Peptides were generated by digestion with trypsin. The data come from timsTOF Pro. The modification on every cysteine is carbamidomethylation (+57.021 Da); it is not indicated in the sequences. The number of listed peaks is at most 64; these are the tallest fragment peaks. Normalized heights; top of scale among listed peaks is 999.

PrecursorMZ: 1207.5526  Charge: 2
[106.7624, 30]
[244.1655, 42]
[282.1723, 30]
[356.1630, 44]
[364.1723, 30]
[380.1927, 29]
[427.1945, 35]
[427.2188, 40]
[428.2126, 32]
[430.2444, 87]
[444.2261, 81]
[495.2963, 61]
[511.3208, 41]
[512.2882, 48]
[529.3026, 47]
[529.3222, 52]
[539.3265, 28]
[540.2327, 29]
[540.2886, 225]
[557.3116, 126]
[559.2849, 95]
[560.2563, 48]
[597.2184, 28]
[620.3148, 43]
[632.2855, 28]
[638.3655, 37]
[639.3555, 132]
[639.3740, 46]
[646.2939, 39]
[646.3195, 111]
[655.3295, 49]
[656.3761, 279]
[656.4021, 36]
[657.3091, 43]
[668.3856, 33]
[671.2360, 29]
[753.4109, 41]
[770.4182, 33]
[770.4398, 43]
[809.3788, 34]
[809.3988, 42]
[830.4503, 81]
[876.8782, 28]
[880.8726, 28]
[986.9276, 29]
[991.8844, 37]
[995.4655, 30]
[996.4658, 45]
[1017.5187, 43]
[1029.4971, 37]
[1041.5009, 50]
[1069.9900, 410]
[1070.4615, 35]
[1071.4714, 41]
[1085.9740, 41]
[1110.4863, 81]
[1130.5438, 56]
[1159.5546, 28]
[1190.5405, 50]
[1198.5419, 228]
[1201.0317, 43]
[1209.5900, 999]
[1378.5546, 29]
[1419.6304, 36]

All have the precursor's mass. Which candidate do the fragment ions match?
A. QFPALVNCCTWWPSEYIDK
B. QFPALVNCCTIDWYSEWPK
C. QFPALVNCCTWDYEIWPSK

Answer: B
Matched b and y ions by option: 5 for A, 13 for B and 5 for C.

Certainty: firm, 99%
Annotated peaks: 244.1655 (y2) | 356.1630 (b3-NH3) | 427.1945 (b4-NH3) | 430.2444 (y3) | 444.2261 (b4) | 540.2886 (b5-NH3) | 557.3116 (b5) | 559.2849 (y4) | 638.3655 (b6-H2O) | 639.3555 (b6-NH3) | 646.3195 (y5) | 656.3761 (b6) | 770.4182 (b7) | 809.3788 (y6) | 995.4655 (y7) | 1069.9900 (y17²⁺) | 1110.4863 (y8) | 1198.5419 (precursor-H2O²⁺) | 1419.6304 (b12)